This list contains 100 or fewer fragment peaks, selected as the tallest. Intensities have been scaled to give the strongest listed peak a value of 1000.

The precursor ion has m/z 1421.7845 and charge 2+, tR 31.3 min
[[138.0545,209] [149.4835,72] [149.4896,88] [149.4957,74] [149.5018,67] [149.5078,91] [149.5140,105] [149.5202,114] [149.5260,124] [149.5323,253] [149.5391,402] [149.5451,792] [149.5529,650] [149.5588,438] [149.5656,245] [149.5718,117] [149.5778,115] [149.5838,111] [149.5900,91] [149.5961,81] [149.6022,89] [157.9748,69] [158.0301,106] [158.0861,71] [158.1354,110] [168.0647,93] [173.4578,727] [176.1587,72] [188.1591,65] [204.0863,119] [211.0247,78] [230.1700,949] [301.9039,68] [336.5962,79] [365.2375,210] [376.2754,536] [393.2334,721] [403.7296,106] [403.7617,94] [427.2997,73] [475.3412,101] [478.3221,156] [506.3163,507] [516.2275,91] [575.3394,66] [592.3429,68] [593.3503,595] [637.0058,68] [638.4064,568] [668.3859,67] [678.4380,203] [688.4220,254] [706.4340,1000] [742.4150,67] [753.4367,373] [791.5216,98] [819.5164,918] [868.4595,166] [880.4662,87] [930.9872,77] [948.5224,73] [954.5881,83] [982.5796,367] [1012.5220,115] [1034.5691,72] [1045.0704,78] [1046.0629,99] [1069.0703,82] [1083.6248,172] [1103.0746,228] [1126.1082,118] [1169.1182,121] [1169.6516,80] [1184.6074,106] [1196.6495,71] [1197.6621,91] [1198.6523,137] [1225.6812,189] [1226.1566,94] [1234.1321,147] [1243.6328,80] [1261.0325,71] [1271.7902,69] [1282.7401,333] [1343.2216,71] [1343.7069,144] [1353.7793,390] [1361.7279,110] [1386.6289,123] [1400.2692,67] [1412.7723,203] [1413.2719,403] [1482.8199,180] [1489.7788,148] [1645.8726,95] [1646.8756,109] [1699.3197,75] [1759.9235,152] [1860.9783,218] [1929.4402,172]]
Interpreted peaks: whole tag 230.1700; a(1) 365.2375; y(1) 376.2754; b(1) 393.2334; y(2) 475.3412; a(2) 478.3221; b(2) 506.3163; b(3)-H2O 575.3394; b(3) 593.3503; y(3) 638.4064; a(4) 678.4380; b(4)-H2O 688.4220; b(4) 706.4340; y(4) 753.4367; a(5) 791.5216; b(5) 819.5164; y(5) 868.4595; y(11)^2 880.4662; y(12)^2 930.9872; a(6) 954.5881; b(6) 982.5796; y(13)^2 1012.5220; y(14)^2 1069.0703; b(7) 1083.6248; b(15)^2 1103.0746; y(16)^2 1169.1182; b(16)^2 1184.6074; b(8) 1197.6621; b(17)^2 1234.1321; y(7) 1282.7401; b(9)-NH3 1343.7069; y(8) 1353.7793; prec-H2O^2 1412.7723; prec-NH3^2 1413.2719; y(9) 1482.8199; b(10) 1489.7788; y(10) 1645.8726; y(10) iso1 1646.8756; y(11) 1759.9235; y(12) 1860.9783
Top hit: (tmt)-YISLIYTNYEAGK(tmt)DDYVK(tmt)
Match confidence: 0.99
Calculated monoisotopic mass: 2841.5409 Da | Backbone bonds with an ion: 16 of 17 | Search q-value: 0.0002 | Organism: Homo sapiens | Precursor neutral mass: 2841.554 Da | Residues whose order the peaks leave open: G12-K13

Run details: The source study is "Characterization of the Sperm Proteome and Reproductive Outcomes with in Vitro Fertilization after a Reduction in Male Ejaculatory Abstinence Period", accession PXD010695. Species of origin: Homo sapiens. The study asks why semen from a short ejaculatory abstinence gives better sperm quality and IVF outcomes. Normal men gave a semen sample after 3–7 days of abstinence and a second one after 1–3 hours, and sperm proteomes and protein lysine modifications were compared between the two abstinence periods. Experimental condition: material: sperm from semen; clinical group: normal. The peptides come from proteins digested with trypsin. The spectra come from Orbitrap Fusion, and fragmentation was by HCD.